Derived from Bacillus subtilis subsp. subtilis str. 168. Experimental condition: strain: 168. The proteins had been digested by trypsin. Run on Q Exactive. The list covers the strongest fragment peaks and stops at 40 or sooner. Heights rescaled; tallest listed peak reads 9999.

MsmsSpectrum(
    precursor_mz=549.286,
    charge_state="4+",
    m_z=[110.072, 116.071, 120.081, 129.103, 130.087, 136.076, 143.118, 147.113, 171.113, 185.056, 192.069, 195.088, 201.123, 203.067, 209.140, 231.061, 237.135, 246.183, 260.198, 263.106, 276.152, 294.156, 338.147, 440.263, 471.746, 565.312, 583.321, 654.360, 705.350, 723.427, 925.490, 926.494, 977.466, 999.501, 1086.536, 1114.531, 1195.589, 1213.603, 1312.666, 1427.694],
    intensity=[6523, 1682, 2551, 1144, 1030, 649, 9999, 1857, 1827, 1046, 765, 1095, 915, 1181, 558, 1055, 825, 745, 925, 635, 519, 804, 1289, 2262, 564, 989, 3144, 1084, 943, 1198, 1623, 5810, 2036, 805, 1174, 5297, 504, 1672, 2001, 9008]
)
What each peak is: 147.113 y1 +K; 246.183 y2 +V; 440.263 y4 +GH; 583.321 y5 +E(me); 654.360 y6 +A; 977.466 b9; 1114.531 b10 +H; 1213.603 b11 +V; 1312.666 b12 +V; 1427.694 b13 +D; 129.103 y1-H2O; 130.087 y1-NH3; 565.312 y5-H2O; 1195.589 b11-H2O; 705.350 b13-H2O^2; 1086.536 a10; 195.088 int GH; 209.140 int HV-CO; 237.135 int HV; 294.156 int GHV; 338.147 int E(me)GH; 110.072 imm. H; 136.076 imm. Y
Match: DGTGVRDYIHVVDLAE(me)GHVK (0.90)
Molecular formula: C96H152N28O31; Monoisotopic mass: 2193.1178 Da; Share of listed intensity explained: 58%; Cleavages seen: 10 of 19; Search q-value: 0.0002; Source protein: UDP-glucose 4-epimerase (galE, P55180); Location: 225-244; Organism: Bacillus subtilis